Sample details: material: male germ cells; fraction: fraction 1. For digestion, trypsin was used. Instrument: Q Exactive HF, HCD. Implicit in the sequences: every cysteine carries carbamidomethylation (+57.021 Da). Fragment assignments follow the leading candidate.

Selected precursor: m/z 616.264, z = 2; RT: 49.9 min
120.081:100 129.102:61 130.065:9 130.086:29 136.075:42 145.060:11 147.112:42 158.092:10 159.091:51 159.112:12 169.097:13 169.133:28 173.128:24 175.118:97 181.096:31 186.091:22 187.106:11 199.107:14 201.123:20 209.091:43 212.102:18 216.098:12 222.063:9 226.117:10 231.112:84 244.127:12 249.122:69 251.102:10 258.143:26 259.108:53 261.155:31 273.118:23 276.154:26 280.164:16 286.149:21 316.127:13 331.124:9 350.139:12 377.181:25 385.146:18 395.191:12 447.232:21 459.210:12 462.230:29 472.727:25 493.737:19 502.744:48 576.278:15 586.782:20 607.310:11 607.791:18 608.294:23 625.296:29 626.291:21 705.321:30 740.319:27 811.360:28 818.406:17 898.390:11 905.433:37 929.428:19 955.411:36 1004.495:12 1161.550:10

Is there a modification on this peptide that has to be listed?
No, there is none to report.

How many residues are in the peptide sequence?
Peptide length = 10 residues.

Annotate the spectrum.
{"147.112": "y1", "276.154": "y2", "462.230": "y3", "625.296": "y4", "740.319": "y5", "811.360": "y6", "898.390": "y7", "955.411": "y8", "129.102": "y1-H2O", "130.086": "y1-NH3", "258.143": "y2-H2O", "259.108": "b2-H2O", "316.127": "b3-H2O", "249.122": "a2", "216.098": "int GSA", "331.124": "int GSAD", "120.081": "imm F", "136.075": "imm Y", "159.091": "imm W"}

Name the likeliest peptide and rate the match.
{"EFGSADYWEK": "99%"}
Likely also present: EPVSLEEWNK, charge 2, m/z 615.80; its peaks: y2 261.155, y3 447.232, y4 576.278, y5 705.321, y6 818.406, y7 905.433, y8 1004.495